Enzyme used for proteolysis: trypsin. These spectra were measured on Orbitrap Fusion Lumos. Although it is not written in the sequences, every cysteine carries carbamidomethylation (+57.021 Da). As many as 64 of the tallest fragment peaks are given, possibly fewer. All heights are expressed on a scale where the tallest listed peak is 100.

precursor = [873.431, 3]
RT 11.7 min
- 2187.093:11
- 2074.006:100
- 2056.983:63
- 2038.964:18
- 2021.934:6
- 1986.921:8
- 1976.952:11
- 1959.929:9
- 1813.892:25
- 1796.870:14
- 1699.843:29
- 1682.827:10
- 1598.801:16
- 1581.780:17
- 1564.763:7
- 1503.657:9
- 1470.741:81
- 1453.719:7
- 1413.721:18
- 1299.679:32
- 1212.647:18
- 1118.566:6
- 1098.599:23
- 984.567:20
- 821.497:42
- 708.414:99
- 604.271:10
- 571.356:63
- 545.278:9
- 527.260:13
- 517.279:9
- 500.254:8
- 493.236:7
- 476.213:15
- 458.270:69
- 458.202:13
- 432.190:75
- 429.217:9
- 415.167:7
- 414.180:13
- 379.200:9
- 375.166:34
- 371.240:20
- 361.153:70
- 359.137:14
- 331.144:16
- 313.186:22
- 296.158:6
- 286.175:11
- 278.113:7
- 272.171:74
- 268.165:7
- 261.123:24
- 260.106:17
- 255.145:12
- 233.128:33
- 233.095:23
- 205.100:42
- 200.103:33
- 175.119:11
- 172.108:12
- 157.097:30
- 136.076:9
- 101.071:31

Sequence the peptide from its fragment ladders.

Given a precursor m/z of 873.431 and a charge of 3+, the neutral mass equals 2617.271 Da.

y ladder from the C-terminus, baseline water + proton = 19.018:
y1 175.119: +156.101 = R
y2 272.171: +97.052 = P
y3 371.240: +99.069 = V
y4 458.270: +87.030 = S
y5 571.356: +113.086 = L/I
y6 708.414: +137.058 = H
y7 821.497: +113.083 = L/I
y8 984.567: +163.070 = Y
y9 1098.599: +114.032 = N
y10 1212.647: +114.048 = N
y11 1299.679: +87.032 = S
y12 1413.721: +114.042 = N
y13 1470.741: +57.020 = G
y14 1598.801: +128.060 = Q
y15 1699.843: +101.042 = T
y16 1813.892: +114.049 = N
y17 1976.952: +163.060 = Y
y18 2074.006: +97.054 = P
y19 2187.093: +113.087 = L/I
From the final y ion to the whole peptide (MH+): 431.19 = an open gap

In the b series, reading runs from the N-terminus and begins at a proton (1.007):
b2 233.095: +232.088 = tentatively M + T, order unknown
b3 361.153: +128.058 = Q
b4 432.190: +71.037 = A
b5 545.278: +113.088 = L/I

Combined: <232.088>QALPYNTQGNSNNYLHLSVPR. These steps give only the mass of each gap. Mass does not tell L from I, so L stands for either.

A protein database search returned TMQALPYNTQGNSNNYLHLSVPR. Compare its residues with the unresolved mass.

TM accounts for the 232.088 gap (calc. 232.088).
Its calculated mass is 2617.271 Da, and the precursor gives 2617.271.

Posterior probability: 99%
Peak annotations: Imm-Q 101.07, Imm-Y 136.08, int. QA-CO 172.11, y1 175.12, int. QA 200.10, a2 205.10, b2 233.10, int. PY-CO 233.13, y2-NH3 255.15, int. MQ 260.11, int. PY 261.12, y2 272.17, int. YN 278.11, int. QAL 313.19, int. MQA 331.14, b3 361.15, y3 371.24, int. PYN 375.17, b4-H2O 414.18, b4-NH3 415.17, b4 432.19, y4 458.27, int. PYNT 476.21, a5 517.28, b5-H2O 527.26, b5 545.28, y5 571.36, int. PYNTQ 604.27, y6 708.41, y7 821.50, y8 984.57, y9 1098.60, y10 1212.65, y11 1299.68, y12 1413.72, y13-NH3 1453.72, y13 1470.74, b14-NH3 1503.66, y14-NH3 1581.78, y14 1598.80, y15-NH3 1682.83, y15 1699.84, y16-NH3 1796.87, y16 1813.89, y17-NH3 1959.93, y17 1976.95, y18-NH3 2056.98, y18 2074.01, y19 2187.09